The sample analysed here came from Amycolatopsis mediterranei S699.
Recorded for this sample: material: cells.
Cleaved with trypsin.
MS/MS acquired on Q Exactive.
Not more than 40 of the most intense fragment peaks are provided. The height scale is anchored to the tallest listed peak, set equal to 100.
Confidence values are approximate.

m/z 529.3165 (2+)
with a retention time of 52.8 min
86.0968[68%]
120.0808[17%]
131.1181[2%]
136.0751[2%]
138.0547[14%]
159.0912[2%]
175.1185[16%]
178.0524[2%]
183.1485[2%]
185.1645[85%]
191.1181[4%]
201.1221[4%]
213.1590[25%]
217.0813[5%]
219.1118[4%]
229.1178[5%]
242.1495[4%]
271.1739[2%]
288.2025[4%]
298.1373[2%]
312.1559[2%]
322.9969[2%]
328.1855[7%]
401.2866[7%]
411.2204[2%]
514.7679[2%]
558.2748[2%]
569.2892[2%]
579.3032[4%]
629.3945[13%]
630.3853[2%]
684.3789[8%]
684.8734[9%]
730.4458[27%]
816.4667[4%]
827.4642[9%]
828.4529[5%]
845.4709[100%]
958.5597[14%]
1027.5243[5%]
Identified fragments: 175.12 = y1 +R; 288.20 = y2 +L; 401.29 = y3 +L; 629.39 = y5 +VE; 730.45 = y6 +T; 845.47 = y7 +D; 958.56 = y8 +L; 213.16 = b2 +VL; 328.19 = b3 +D; 271.17 = y2-NH3; 827.46 = y7-H2O; 828.45 = y7-NH3; 411.22 = b4-H2O; 185.16 = a2; 201.12 = internal TV; 217.08 = internal DT; 229.12 = internal LD; 86.10 = immonium L/I
Rank 1: VLDTVELLR
Certainty: 99%
Formula: C47H84N12O15
Calculated mass: 1056.6179 Da
Matched intensity: 80%
Protein: Galactokinase (RAM_12285, A0A9R0NUN5)
Observed mass: 1056.618 Da